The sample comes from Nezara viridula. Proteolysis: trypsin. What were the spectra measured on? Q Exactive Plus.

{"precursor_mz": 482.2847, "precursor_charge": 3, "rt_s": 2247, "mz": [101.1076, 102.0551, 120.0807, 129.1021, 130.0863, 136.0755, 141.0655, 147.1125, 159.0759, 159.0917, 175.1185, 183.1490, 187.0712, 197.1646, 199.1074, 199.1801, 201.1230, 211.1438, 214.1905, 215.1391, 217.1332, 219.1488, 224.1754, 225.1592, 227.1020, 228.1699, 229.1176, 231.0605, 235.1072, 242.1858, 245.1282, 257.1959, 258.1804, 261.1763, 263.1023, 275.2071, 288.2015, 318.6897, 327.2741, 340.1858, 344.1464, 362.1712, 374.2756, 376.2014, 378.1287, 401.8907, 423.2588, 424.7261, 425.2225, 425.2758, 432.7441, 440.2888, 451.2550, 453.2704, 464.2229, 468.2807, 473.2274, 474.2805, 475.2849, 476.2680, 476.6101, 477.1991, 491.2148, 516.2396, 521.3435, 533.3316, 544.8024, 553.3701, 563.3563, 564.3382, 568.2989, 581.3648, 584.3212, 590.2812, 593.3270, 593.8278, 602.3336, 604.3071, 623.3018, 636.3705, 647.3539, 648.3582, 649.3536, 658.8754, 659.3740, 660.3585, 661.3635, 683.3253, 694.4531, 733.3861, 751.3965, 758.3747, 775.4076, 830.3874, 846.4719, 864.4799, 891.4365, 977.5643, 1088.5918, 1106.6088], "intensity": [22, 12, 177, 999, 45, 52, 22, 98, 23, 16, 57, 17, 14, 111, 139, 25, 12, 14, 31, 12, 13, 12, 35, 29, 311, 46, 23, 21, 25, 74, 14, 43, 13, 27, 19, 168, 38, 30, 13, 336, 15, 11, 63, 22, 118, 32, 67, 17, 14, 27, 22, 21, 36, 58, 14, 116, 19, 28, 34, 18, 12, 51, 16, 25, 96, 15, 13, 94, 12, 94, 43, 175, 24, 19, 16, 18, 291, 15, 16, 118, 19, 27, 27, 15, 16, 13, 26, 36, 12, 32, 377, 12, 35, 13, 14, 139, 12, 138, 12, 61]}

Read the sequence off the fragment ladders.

Precursor m/z 482.2847 at 3+ works out to 1443.832 Da neutral mass.

In the y series, reading runs from the C-terminus and begins at water plus a proton (19.018):
y1 147.1125: +128.0947 = K
y2 275.2071: +128.0946 = K
y3 374.2756: +99.0685 = V
y4 521.3435: +147.0679 = F
y5 636.3705: +115.0270 = D
y6 751.3965: +115.0260 = D
y7 864.4799: +113.0834 = L/I
y8 977.5643: +113.0844 = L/I
y9 1106.6088: +129.0445 = E
The last y ion falls 338.23 short of MH+, which corresponds to a gap of unknown composition

The b series is read from the N-terminus and starts from a proton (1.007):
b2 242.1858: +241.1785 = maybe K + L/I; order not shown
b4 468.2807: +226.0949 = maybe E + P; order not shown
b5 581.3648: +113.0841 = L/I
b6 694.4531: +113.0883 = L/I

The complement of y 1106.6088 lies 97.05 from b 242.1858: P

Result: [gap 241.1785]PELLDDFVKK, incomplete where a mass is shown. L is written for L/I.

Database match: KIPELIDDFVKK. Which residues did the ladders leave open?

- KI: calculated 241.179, observed 241.1785
Calculated mass 1443.834 Da; observed 1443.832 Da.

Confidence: 99%
Fragment assignments:
101.1076  a1
102.0551  imm E
120.0807  imm F
129.1021  y1-H2O
130.0863  y1-NH3
147.1125  y1
183.1490  internal IP-CO
199.1074  internal PE-CO
201.1230  internal ID-CO
211.1438  internal IP
214.1905  a2
224.1754  b2-H2O
225.1592  b2-NH3
227.1020  internal PE
228.1699  internal VK
229.1176  internal ID
231.0605  internal DD
235.1072  internal DF-CO
242.1858  b2
257.1959  y2-H2O
258.1804  y2-NH3
261.1763  y4++
263.1023  internal DF
275.2071  y2
318.6897  y5++
340.1858  internal IPE
344.1464  internal IDD
362.1712  internal DFV
374.2756  y3
376.2014  y6++
378.1287  internal DDF
401.8907  y10+++
432.7441  y7++
440.2888  a4
451.2550  b4-NH3
453.2704  internal IPEL
468.2807  b4
476.6101  precursor-NH3+++
477.1991  internal DDFV
491.2148  internal IDDF
521.3435  y4
544.8024  y9-H2O++
553.3701  a5
563.3563  b5-H2O
564.3382  b5-NH3
568.2989  internal PELID
581.3648  b5
593.3270  y10-H2O++
593.8278  y10-H2O++ isotope
602.3336  y10++
636.3705  y5
658.8754  y11++
659.3740  y11++ isotope
683.3253  internal PELIDD
694.4531  b6
733.3861  y6-H2O
751.3965  y6
846.4719  y7-H2O
864.4799  y7
977.5643  y8
1088.5918  y9-H2O
1106.6088  y9